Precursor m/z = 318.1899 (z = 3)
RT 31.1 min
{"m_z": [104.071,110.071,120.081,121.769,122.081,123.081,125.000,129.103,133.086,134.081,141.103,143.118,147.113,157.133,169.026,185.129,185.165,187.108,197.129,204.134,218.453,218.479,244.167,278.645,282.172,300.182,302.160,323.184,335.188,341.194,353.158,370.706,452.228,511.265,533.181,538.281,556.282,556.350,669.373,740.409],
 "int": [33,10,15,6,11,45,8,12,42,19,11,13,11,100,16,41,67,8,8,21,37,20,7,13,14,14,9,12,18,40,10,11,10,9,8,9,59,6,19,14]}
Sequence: VLALSQH[+57.0215]K
Est. probability: 75%
Alternatives: none of these [25%]
Annotated peaks: 185.165 [a2], 556.282 [y4], 341.194 [y2], 669.373 [y5], 335.188 [y5^2+], 740.409 [y6], 278.645 [y4^2+], 129.103 [y1-H2O], 323.184 [y2-H2O], 370.706 [y6^2+], 147.113 [y1], 110.071 [imm H], 452.228 [y3-NH3], 538.281 [y4-H2O]

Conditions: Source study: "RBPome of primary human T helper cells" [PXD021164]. Organism: Homo sapiens. Conditions of this sample: material: CD4+ T helper cells (TH0 culture); treatment: UV crosslinking; extract: oligo-dT RNA interactome capture eluate, RNase treated. Proteolysis was carried out with trypsin. These are HCD spectra acquired on Q Exactive HF.